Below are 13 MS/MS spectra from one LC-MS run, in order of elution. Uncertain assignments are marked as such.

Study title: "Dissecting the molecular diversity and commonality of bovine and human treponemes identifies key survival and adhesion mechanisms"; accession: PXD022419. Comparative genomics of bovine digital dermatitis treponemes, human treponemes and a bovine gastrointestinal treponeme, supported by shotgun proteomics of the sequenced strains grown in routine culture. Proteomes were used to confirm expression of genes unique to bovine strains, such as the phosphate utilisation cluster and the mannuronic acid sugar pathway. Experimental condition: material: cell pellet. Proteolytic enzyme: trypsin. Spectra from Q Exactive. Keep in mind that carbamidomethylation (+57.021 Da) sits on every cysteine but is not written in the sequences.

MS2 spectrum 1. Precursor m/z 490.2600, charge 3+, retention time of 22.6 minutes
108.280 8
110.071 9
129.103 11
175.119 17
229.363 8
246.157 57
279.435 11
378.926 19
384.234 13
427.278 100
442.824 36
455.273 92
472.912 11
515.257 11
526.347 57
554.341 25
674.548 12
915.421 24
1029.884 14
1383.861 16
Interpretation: RLNAVPTNNQDAR
P(correct): 90%
Peak assignments:
175.119 → y1
246.157 → y2
384.234 → b3
427.278 → a4
455.273 → b4
526.347 → a5
554.341 → b5
915.421 → y8

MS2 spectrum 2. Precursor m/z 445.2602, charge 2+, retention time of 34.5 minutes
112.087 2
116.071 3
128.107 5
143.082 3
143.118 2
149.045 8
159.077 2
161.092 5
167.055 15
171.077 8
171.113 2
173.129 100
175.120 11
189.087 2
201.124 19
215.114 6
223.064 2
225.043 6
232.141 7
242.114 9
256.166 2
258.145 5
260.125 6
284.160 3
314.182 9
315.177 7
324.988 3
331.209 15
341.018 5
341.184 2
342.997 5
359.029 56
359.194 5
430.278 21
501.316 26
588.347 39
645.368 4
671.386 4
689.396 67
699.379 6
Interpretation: SLTSAVVGR
P(correct): 99%
Peak assignments:
112.087 → imm(R-NH3)
143.118 → internal AV-CO
159.077 → internal SA
161.092 → internal TS-CO
171.077 → internal TS-H2O
171.113 → internal AV
173.129 → a2
175.120 → y1
189.087 → internal TS
201.124 → b2
215.114 → y2-NH3
232.141 → y2
242.114 → internal TSA-H2O
256.166 → internal VVG
258.145 → internal SAV
260.125 → internal TSA
284.160 → b3-H2O
314.182 → y3-NH3
331.209 → y3
359.194 → internal TSAV
430.278 → y4
501.316 → y5
588.347 → y6
671.386 → y7-H2O
689.396 → y7

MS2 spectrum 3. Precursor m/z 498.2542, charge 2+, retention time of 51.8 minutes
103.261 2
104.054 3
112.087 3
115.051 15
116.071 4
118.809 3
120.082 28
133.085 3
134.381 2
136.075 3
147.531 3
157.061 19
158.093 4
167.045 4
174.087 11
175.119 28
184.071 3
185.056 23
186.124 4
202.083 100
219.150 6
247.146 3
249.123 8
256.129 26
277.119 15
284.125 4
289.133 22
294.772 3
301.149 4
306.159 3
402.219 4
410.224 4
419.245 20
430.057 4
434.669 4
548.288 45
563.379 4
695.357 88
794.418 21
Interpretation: SNVFEIMR
P(correct): 99%
Peak assignments:
104.054 → imm(M)
112.087 → imm(R-NH3)
120.082 → imm(F)
158.093 → y1-NH3
174.087 → a2
175.119 → y1
184.071 → b2-H2O
185.056 → b2-NH3
202.083 → b2
219.150 → internal VF-CO
247.146 → internal VF
249.123 → internal FE-CO
277.119 → internal FE
284.125 → b3-NH3
289.133 → y2-NH3
301.149 → b3
306.159 → y2
402.219 → y3-NH3
419.245 → y3
548.288 → y4
695.357 → y5
794.418 → y6

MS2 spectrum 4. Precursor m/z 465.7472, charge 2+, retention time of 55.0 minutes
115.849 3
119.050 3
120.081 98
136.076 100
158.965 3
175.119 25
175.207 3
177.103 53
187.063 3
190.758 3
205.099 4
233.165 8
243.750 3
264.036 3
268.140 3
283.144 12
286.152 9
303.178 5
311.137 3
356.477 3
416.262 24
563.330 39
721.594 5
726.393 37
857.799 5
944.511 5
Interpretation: GFYFLQR
P(correct): 99%
Peak assignments:
120.081 → imm(F)
136.076 → imm(Y)
175.119 → y1
177.103 → a2
205.099 → b2
283.144 → internal FY-CO
286.152 → y2-NH3
303.178 → y2
311.137 → internal FY
416.262 → y3
563.330 → y4
726.393 → y5

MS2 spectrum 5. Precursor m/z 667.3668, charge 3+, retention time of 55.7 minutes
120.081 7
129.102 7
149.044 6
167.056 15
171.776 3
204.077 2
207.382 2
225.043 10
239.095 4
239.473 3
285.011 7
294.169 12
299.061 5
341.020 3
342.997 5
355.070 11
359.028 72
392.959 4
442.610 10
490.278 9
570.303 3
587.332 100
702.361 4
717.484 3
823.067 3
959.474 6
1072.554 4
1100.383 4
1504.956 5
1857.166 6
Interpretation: TKIEQSGASGLLIDPPAFR
P(correct): 90%
Peak assignments:
120.081 → imm(F)
294.169 → y5++
490.278 → y4
570.303 → y5-NH3
587.332 → y5
702.361 → y6
959.474 → b10
1072.554 → b11

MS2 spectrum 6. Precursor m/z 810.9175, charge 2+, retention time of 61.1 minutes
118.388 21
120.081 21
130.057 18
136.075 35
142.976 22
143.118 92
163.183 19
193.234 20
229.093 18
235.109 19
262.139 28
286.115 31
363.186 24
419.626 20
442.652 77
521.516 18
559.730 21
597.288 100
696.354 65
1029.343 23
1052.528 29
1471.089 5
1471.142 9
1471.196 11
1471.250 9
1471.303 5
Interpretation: GINNGIENIVSFTDK
P(correct): 90%
Peak assignments:
120.081 → imm(F)
143.118 → a2
229.093 → internal NN
235.109 → internal SF
262.139 → y2
286.115 → internal NNG
363.186 → y3
597.288 → y5
696.354 → y6
1052.528 → y9

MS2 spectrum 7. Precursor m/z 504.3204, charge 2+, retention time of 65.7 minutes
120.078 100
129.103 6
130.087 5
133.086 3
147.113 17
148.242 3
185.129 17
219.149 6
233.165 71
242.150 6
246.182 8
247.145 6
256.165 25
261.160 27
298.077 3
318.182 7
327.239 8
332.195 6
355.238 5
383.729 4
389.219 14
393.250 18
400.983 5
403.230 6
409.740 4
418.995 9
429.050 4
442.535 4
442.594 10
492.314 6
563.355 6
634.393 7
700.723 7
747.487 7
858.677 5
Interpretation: IFLAAVFVK
P(correct): 99%
Peak assignments:
129.103 → y1-H2O
130.087 → y1-NH3
147.113 → y1
233.165 → a2
242.150 → internal AAV
246.182 → y2
256.165 → internal LAA
261.160 → b2
318.182 → internal AVF
332.195 → internal FLA
389.219 → internal AAVF
393.250 → y3
492.314 → y4
563.355 → y5
634.393 → y6

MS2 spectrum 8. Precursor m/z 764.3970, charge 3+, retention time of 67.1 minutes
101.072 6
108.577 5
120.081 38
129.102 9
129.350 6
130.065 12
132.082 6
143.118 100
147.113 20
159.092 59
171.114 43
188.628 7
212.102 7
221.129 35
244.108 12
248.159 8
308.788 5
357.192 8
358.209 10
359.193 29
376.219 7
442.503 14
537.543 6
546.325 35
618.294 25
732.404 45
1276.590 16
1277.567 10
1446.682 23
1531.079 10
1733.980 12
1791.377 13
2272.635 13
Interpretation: AVLNTVRDFADEDIWGIQTK
P(correct): 90%
Peak assignments:
101.072 → imm(Q)
120.081 → imm(F)
129.102 → y1-H2O
143.118 → a2
147.113 → y1
159.092 → imm(W)
171.114 → b2
244.108 → internal WG
248.159 → y2
357.192 → internal IWG
358.209 → y3-H2O
359.193 → y3-NH3
376.219 → y3
546.325 → y5
732.404 → y6
1446.682 → b13

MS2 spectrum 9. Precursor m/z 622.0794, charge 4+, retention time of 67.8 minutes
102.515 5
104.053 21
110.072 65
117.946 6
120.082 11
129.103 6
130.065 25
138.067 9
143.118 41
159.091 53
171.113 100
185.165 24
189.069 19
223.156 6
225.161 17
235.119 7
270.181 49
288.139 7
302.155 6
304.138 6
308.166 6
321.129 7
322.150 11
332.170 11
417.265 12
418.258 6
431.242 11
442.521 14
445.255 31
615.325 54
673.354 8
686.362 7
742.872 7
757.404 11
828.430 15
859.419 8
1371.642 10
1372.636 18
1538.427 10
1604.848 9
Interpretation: VAVIGMVPPHIPMWEAAAPSHFK
P(correct): 90%
Peak assignments:
104.053 → imm(M)
110.072 → imm(H)
120.082 → imm(F)
129.103 → y1-H2O
143.118 → a2
159.091 → imm(W)
171.113 → b2
189.069 → internal GM
235.119 → internal PH
270.181 → b3
288.139 → internal GMV
302.155 → internal IGM
304.138 → internal PSH-H2O
308.166 → y5++
322.150 → internal PSH
332.170 → internal PPH
431.242 → y3
445.255 → internal PPHI
615.325 → y5
673.354 → internal PPHIPM
686.362 → y6
742.872 → y13++
757.404 → y7
828.430 → y8
1371.642 → y12

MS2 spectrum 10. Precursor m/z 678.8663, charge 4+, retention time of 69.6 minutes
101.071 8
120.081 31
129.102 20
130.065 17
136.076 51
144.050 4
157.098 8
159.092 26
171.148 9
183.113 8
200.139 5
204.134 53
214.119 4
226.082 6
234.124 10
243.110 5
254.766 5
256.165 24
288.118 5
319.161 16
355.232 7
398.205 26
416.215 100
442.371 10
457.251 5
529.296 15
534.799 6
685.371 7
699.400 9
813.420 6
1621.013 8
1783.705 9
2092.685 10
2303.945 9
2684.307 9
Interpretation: QVGKDVWVVGVVVNQYNEGLLPDGK
P(correct): 90%
Peak assignments:
101.071 → a1
129.102 → y1-H2O
136.076 → imm(Y)
157.098 → internal VG
159.092 → imm(W)
200.139 → a2
204.134 → y2
214.119 → internal VN
243.110 → internal NQ
256.165 → internal VVG
319.161 → y3
355.232 → internal VVGV
398.205 → y4-H2O
416.215 → y4
529.296 → y5
534.799 → b10++
699.400 → y7
813.420 → b7

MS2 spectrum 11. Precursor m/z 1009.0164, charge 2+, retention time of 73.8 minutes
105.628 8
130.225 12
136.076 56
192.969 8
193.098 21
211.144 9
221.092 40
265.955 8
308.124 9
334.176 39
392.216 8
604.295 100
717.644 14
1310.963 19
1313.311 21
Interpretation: GYLIYSPIEYLTPDTSGK
P(correct): 60%
Competing matches: other, 40%
Peak assignments:
136.076 → imm(Y)
193.098 → a2
211.144 → internal PI
221.092 → b2
334.176 → b3
392.216 → y4
604.295 → y6

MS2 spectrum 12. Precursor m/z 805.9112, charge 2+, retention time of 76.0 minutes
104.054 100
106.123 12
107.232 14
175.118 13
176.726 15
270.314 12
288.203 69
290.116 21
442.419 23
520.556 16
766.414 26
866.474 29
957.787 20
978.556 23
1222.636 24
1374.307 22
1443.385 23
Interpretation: TGMVDEIVSLYDIR
P(correct): 90%
Peak assignments:
104.054 → imm(M)
175.118 → y1
288.203 → y2
290.116 → b3
766.414 → y6
978.556 → y8
1222.636 → y10

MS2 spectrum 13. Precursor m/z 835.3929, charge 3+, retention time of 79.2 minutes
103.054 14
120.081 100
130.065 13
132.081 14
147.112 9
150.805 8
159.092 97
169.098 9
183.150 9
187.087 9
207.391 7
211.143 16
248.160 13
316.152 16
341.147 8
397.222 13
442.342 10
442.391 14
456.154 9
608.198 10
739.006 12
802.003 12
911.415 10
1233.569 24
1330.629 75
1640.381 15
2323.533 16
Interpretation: GTWNGDPLWFPPAGDYYFTATK
P(correct): 60%
Competing matches: other, 40%
Peak assignments:
120.081 → imm(F)
147.112 → y1
159.092 → imm(W)
169.098 → internal PA
183.150 → internal PL-CO
211.143 → internal PL
248.160 → y2
341.147 → internal PAGD
397.222 → internal PLW
1233.569 → y11
1330.629 → y12